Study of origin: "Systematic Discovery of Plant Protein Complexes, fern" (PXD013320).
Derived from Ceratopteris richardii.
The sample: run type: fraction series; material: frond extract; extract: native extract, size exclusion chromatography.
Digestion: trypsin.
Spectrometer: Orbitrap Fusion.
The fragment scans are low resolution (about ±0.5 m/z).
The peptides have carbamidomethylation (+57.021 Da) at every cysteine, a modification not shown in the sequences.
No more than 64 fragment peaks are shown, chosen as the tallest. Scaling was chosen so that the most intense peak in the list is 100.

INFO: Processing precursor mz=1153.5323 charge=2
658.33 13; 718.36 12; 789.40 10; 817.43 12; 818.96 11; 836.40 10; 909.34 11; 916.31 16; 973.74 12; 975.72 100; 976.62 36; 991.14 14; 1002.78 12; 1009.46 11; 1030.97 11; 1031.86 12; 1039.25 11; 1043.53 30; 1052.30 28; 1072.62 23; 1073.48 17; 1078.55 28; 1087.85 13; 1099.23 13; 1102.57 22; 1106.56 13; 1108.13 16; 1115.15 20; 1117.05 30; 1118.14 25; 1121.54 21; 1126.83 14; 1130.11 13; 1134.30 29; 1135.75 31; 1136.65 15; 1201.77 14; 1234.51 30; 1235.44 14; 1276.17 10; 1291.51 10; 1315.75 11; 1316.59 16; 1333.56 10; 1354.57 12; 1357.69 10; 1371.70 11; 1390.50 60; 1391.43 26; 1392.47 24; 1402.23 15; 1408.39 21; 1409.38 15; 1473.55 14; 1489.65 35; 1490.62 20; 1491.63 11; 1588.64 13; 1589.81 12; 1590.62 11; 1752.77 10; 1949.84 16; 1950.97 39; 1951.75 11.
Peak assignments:
y_11	1234.51
y_12	1333.56
y_13	1390.50
y_14	1489.65
y_15	1588.64
y_18	1949.84
y_18^2	975.72
b_7	718.36
b_8	817.43
b_11	1072.62
b_13	1315.75
b_14-18	1354.57
a_8	789.40
y_8-18 or b_9	916.31
b_11 isotope	1073.48
y_11 isotope	1235.44
y_13 isotope	1391.43
y_14 isotope	1490.62
y_15 isotope	1589.81
Candidates, best first:
1. GADIPTYVVGVNEGDYSHEVAN [99%]
Mods: none
Formula: C100H148N26O37
Theoretical neutral mass: 2305.0499 Da
Precursor error: +0.1 ppm
Observed mass: 2305.050 Da
Residues the ladder does not order: G1-I4, P5-Y7, N12-E13, G14-N22